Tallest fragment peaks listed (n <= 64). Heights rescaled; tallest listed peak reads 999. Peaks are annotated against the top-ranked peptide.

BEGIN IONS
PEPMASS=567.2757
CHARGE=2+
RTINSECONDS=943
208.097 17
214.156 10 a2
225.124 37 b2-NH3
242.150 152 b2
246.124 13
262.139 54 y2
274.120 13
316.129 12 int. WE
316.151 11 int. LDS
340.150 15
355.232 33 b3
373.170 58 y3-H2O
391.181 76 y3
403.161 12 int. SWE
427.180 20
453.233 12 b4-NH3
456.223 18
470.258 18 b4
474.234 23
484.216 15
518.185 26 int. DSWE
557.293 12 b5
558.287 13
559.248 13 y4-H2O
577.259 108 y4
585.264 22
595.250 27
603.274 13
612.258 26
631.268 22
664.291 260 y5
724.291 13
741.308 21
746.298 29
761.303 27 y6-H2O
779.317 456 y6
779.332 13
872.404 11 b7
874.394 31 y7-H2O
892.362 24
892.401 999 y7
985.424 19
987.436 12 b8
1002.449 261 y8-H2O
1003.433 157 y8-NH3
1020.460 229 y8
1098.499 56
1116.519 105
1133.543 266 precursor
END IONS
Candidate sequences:
1) LQLDSWEDK 0.99
Modifications: none
Monoisotopic mass: 1132.5401 Da

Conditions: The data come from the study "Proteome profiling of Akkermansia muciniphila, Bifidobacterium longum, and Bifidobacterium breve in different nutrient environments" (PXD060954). Organism of origin: Akkermansia muciniphila ATCC BAA-835. Experimental condition: strain: ATCC BAA-835; treatment: monoculture; medium: BHI base medium; material: cell pellet; time: 24 h. enzyme=trypsin. Note that the instrument was timsTOF Pro.